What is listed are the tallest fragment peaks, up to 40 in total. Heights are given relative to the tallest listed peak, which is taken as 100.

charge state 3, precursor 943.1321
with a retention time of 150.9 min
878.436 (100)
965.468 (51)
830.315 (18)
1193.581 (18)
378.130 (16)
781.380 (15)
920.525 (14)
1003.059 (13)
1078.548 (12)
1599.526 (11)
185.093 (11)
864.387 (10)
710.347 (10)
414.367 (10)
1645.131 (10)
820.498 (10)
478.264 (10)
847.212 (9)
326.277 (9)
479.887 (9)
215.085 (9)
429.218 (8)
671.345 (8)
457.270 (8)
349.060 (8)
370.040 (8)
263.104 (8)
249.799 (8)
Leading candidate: MTLTVFKVPGETNTDDLSPASEAFTR 0.90
PTMs: none
Molecular formula: C123H195N31O43S
Theoretical neutral mass: 2826.3746 Da
Error: -0.0 ppm
Bonds covered: 7 of 25
From protein: Aconitate hydratase B (acn, Q8KEY9)
Location: 169-194
Assignments:
- 710.347: y6
- 781.380: y7
- 878.436: y8
- 965.468: y9
- 1078.548: y10
- 1193.581: y11
- 920.525: b8
- 215.085: b2-H2O
- 429.218: b4-H2O
- 185.093: int SP

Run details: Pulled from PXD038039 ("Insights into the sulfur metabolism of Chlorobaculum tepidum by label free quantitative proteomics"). Species sampled: Chlorobaculum tepidum TLS. Sample conditions: material: whole cell lysate; time: 40 hours post incubation. The enzyme used for digestion was trypsin. Fragmentation technique: HCD.